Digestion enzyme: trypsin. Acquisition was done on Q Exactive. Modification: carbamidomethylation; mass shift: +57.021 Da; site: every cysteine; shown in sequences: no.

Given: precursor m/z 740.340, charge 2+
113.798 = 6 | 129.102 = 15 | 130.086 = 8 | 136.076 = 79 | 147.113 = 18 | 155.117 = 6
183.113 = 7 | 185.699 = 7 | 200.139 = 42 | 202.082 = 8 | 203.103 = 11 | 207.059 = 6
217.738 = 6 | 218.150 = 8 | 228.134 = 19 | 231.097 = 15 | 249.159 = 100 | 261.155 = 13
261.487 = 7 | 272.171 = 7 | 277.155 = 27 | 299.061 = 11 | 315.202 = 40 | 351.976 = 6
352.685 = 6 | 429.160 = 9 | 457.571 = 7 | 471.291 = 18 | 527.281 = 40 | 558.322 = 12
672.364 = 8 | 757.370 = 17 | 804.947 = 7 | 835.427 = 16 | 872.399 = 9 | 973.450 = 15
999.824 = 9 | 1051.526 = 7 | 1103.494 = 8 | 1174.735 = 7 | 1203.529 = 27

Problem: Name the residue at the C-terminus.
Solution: Lysine, symbol K.

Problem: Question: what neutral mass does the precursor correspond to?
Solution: 1478.665 Da. Working: subtract the proton mass 1.00728 from the m/z, then multiply by 2.

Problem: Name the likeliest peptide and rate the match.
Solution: YITETDTEPDPAK, probability 90%

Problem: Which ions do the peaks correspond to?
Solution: 129.102 y(1)-H2O | 130.086 y(1)-NH3 | 136.076 imm. Y | 147.113 y(1) | 200.139 y(2)-H2O | 203.103 int TE-CO | 218.150 y(2) | 231.097 int TE | 249.159 a(2) | 277.155 b(2) | 315.202 y(3) | 527.281 y(5) | 757.370 y(7) | 872.399 y(8) | 973.450 y(9) | 1203.529 y(11)

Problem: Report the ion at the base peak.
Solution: Peak m/z 249.159 -> a(2): the first 2 residues (YI), charge 1+, minus CO.

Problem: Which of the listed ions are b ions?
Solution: b2.